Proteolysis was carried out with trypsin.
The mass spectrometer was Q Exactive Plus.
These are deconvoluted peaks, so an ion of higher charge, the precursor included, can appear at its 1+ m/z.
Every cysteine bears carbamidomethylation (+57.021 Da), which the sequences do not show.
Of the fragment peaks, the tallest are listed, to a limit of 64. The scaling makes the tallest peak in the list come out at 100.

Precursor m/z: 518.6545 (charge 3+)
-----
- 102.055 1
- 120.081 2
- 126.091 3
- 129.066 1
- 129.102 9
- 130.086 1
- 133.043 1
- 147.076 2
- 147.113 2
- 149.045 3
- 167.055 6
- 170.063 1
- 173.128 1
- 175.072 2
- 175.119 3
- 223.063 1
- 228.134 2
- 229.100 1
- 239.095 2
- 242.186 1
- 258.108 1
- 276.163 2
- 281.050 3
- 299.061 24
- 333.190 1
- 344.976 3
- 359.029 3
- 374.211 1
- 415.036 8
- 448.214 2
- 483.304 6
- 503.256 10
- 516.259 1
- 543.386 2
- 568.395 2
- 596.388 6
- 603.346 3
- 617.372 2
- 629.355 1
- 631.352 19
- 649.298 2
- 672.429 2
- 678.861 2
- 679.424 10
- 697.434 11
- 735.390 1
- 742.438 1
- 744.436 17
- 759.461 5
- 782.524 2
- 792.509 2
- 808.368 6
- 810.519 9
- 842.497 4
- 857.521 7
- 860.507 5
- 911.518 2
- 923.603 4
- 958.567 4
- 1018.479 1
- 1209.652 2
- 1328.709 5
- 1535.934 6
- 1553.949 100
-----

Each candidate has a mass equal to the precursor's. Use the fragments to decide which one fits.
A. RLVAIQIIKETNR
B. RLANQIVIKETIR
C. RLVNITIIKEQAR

Answer: C

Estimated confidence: 0.99
Assigned peaks: [(102.055, "Imm-E"), (175.119, "y1+"), (374.211, "y3+"), (483.304, "b4+"), (503.256, "y4+"), (568.395, "a5+"), (596.388, "b5+"), (631.352, "y5+"), (679.424, "b6-H2O+"), (697.434, "b6+"), (744.436, "y6+"), (782.524, "a7+"), (792.509, "b7-H2O+"), (810.519, "b7+"), (857.521, "y7+"), (923.603, "b8+"), (958.567, "y8+"), (1553.949, "precursor+")]